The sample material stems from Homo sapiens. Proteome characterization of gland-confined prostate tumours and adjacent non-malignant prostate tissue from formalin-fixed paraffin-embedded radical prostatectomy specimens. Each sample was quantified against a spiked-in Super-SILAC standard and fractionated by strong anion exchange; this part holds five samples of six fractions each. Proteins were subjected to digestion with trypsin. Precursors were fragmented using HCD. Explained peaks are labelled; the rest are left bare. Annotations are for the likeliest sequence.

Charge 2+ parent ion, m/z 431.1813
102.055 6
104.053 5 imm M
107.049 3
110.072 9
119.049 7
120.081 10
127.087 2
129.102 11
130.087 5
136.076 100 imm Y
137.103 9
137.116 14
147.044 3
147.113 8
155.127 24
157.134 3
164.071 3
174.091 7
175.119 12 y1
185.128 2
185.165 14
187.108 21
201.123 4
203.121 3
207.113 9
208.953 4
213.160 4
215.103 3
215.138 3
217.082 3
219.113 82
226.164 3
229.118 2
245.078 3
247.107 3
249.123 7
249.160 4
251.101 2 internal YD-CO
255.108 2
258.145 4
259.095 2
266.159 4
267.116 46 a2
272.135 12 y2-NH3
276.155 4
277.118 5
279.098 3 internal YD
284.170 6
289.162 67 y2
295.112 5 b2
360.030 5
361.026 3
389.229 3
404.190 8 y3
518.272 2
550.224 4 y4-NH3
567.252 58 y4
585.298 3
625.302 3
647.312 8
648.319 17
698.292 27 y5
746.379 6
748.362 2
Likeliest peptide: YMYDNR - 98%
Mods: none
Calculated monoisotopic mass: 860.3487 Da
Precursor mass error: -0.7 ppm
Cleavages seen: 5 of 5
Precursor neutral mass: 860.348 Da
Residues whose order the peaks leave open: none